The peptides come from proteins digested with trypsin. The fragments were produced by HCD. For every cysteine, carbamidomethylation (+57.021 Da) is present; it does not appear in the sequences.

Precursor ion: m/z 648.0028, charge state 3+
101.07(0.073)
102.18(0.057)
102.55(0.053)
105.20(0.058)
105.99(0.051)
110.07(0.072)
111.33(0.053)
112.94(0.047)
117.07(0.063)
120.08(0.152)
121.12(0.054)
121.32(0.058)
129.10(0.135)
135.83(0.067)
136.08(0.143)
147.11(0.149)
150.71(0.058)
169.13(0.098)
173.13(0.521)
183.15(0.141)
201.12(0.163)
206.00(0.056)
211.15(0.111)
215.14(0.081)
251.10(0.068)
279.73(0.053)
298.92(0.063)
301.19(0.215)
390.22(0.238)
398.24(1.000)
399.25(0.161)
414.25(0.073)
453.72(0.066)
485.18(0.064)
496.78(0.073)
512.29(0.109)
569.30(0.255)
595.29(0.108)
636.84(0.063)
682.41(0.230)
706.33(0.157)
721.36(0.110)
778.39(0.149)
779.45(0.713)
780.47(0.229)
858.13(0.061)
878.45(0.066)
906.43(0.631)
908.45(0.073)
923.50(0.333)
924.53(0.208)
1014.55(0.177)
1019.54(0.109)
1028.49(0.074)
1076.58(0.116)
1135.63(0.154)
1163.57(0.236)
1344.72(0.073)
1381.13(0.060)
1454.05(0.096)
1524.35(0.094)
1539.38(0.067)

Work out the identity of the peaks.
y1 = 147.11, y3 = 301.19, y4 = 398.24, y5 = 512.29, y6 = 569.30, y8 = 779.45, y8^2 = 390.22, y10 = 923.50, b2 = 201.12, b4 = 414.25, b6 = 721.36, b8 = 906.43, b8^2 = 453.72, b11 = 1163.57, y1-18 = 129.10, y11-17 = 1019.54, a2 = 173.13, int PL-28 = 183.15, int PL = 211.15, Imm-Q = 101.07, Imm-F = 120.08

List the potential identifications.
* SLGRFCGQLGSPLGNPPGK (very high)

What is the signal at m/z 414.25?
You are looking at b4 at m/z 414.25, which corresponds to the first 4 residues (SLGR), charge 1+.

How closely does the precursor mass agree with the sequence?
m/z calculated: 648.0036. Resulting error: -1.3 ppm.